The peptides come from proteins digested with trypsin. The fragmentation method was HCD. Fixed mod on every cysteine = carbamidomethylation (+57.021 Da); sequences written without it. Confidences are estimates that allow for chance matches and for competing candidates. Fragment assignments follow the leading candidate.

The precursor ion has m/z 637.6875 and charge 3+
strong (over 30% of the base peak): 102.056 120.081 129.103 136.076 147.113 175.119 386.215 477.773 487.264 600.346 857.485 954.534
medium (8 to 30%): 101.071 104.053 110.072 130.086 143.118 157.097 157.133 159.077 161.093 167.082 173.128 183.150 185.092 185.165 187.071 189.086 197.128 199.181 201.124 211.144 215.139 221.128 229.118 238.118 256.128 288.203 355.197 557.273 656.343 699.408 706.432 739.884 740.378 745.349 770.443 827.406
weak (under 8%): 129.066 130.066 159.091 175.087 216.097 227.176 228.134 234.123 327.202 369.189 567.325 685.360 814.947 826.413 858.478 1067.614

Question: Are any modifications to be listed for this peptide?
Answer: Negative.

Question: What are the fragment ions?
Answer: 175.119 y1 +R, 386.215 y3 +PN, 487.264 y4 +T, 600.346 y5 +L, 699.408 y6 +V, 770.443 y7 +A, 857.485 y8 +S, 954.534 y9 +P, 477.773 y9^2, 1067.614 y10 +L, 189.086 b2 +TS, 745.349 b7, 369.189 y3-17, 826.413 b8-18, 827.406 b8-17, 161.093 a2, 238.118 PSA-18 internal, 256.128 PSA internal, 327.202 NLV internal, 355.197 PSAV internal, 557.273 PMTNL internal, 656.343 PMTNLV internal, 104.053 Imm-M

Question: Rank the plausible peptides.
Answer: TSPMTNLVLPSAVLTPNR
Est. probability: 99%

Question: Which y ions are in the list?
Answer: y1, y3, y4, y5, y6, y7, y8, y9 and y10.

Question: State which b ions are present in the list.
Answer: b2 and b7.

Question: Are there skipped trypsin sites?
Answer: No missed cleavages.

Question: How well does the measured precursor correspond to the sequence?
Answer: By calculation the m/z is 637.6838, which means an error of +5.8 ppm.